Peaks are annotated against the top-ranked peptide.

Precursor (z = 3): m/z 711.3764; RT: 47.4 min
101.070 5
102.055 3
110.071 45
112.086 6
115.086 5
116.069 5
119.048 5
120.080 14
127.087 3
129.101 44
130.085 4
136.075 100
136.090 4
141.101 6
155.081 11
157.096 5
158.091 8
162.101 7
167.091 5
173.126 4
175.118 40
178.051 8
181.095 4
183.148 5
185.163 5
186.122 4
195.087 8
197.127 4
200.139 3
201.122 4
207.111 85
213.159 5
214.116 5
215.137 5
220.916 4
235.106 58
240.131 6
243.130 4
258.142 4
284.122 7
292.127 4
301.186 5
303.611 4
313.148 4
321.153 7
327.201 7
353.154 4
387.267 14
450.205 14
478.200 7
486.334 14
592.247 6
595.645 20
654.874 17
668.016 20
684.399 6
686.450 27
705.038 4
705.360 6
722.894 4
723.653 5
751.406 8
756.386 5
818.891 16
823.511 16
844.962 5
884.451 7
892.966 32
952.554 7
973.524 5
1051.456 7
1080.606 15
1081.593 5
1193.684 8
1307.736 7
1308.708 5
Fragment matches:
175.12,y1
387.27,y3
486.33,y4
686.45,y6
823.51,y7
952.55,y8
1080.61,y9
1193.68,y10
1307.74,y11
722.89,y12++
751.41,y13++
892.97,y16++
595.65,y16+++
235.11,b2
158.09,y1-NH3
884.45,y16-NH3++
207.11,a2
705.36,prec-H2O+++
127.09,internal PG-CO
155.08,internal PG
167.09,internal GH-CO
173.13,internal SI-CO
185.16,internal IV-CO
195.09,internal GH
201.12,internal SI
213.16,internal IV
284.12,internal PGE
478.20,internal PGEGH
101.07,immonium Q
102.06,immonium E
110.07,immonium H
112.09,immonium R-NH3
136.08,immonium Y
Interpretation: AYIPGEGHNLQEHSIVLVR
Reliability: high
Modifications: none
Precursor error: -4.7 ppm
Share of listed intensity explained: 66%
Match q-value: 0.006
Protein match: Small ribosomal subunit protein uS12 (rpsL, P0A4A3)
Position in protein: 65-83
Precursor neutral mass: 2131.107 Da
Specificity: one end was not made by the enzyme
Order taken from the database: A1-Y2, P4-E6, S14-I15, L17-V18

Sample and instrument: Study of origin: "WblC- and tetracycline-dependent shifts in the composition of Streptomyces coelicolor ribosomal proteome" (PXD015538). This one is from Streptomyces coelicolor A3(2). Sample details: strain: A3(2); material: 70S ribosome fraction; genotype: wild type; treatment: untreated. Digested with trypsin. How were the spectra acquired? On Q Exactive, using HCD.